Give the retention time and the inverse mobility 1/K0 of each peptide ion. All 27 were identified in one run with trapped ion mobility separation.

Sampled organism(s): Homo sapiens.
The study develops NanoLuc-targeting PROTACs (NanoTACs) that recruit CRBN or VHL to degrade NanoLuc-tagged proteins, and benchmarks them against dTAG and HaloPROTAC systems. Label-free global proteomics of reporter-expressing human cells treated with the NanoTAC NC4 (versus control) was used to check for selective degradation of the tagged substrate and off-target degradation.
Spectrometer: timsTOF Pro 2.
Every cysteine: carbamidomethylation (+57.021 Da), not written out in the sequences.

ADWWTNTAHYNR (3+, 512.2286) RT 60.8 min; 1/K0 = 0.796
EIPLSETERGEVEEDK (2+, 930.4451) RT 52.6 min; 1/K0 = 1.106
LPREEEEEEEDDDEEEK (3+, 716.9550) RT 39.4 min; 1/K0 = 0.875
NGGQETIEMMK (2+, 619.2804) RT 48.7 min; 1/K0 = 0.899
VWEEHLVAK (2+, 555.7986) RT 47.7 min; 1/K0 = 0.877
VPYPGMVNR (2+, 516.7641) RT 50.2 min; 1/K0 = 0.829
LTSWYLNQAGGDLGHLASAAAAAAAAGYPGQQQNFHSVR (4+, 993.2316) RT 105.5 min; 1/K0 = 1.173
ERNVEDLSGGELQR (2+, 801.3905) RT 48.4 min; 1/K0 = 0.993
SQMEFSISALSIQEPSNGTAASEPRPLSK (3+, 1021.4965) RT 92.3 min; 1/K0 = 1.216
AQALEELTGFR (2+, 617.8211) RT 79.3 min; 1/K0 = 0.904
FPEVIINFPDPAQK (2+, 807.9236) RT 99.0 min; 1/K0 = 1.021
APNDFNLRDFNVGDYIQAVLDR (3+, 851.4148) RT 112.6 min; 1/K0 = 0.936
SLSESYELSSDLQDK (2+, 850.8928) RT 70.4 min; 1/K0 = 1.038
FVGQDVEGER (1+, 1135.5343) RT 43.4 min; 1/K0 = 1.498
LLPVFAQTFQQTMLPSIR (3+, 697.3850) RT 109.7 min; 1/K0 = 0.911
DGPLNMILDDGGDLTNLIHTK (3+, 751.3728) RT 109.9 min; 1/K0 = 0.972
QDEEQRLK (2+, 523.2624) RT 11.5 min; 1/K0 = 0.833
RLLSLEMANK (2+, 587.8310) RT 55.4 min; 1/K0 = 0.899
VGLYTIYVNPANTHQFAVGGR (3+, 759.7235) RT 89.2 min; 1/K0 = 0.922
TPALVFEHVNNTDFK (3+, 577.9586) RT 73.4 min; 1/K0 = 0.872
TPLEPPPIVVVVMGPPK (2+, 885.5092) RT 105.3 min; 1/K0 = 1.093
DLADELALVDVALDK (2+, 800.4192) RT 112.1 min; 1/K0 = 1.029
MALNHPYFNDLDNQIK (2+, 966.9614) RT 78.5 min; 1/K0 = 1.125
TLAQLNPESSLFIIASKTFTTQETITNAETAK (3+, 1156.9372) RT 110.2 min; 1/K0 = 1.140
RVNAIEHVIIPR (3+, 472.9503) RT 53.8 min; 1/K0 = 0.829
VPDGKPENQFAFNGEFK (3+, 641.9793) RT 69.8 min; 1/K0 = 0.870
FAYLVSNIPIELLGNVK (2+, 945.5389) RT 111.0 min; 1/K0 = 1.130